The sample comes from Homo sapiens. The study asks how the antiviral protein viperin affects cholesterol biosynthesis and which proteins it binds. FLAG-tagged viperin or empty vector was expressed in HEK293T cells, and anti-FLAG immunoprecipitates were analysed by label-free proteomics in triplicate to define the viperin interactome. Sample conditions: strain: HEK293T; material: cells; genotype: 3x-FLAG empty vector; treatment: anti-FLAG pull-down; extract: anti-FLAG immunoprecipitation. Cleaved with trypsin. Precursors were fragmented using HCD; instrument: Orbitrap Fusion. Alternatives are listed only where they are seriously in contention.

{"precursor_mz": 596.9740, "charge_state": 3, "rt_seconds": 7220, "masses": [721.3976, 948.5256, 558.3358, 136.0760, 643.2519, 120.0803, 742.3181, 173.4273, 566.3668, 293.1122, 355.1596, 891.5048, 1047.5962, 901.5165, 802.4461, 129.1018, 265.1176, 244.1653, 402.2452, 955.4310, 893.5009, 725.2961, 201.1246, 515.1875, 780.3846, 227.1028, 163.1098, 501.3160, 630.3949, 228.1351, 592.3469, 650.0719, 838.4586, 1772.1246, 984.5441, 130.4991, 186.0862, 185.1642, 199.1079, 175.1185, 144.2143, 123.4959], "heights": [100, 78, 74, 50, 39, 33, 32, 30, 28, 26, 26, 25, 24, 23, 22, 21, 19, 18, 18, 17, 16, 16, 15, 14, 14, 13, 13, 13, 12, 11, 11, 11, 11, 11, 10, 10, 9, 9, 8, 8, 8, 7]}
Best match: QC(cam)PEQVVGGIYGVLNR
Probability: 0.99
Alternatives: -
Modified residues: carbamidomethylation on C2
Monoisotopic mass: 1787.8989 Da
Protein: Elongation factor 2 (EEF2, P13639)
Protein positions: 750-765
Cleavage: one end was not made by the enzyme
Residues the ladder does not order: Q1-E4, L14-N15
Peak labels:
721.40	y6
948.53	y9
558.34	y5
136.08	Y immonium
643.25	b5
742.32	b6
355.16	internal PEQ
891.50	y8
1047.60	y10
402.25	y3
955.43	b9
725.30	b6-NH3
515.19	b4
227.10	internal PE
501.32	y4
228.14	internal QV
199.11	internal PE-CO
175.12	y1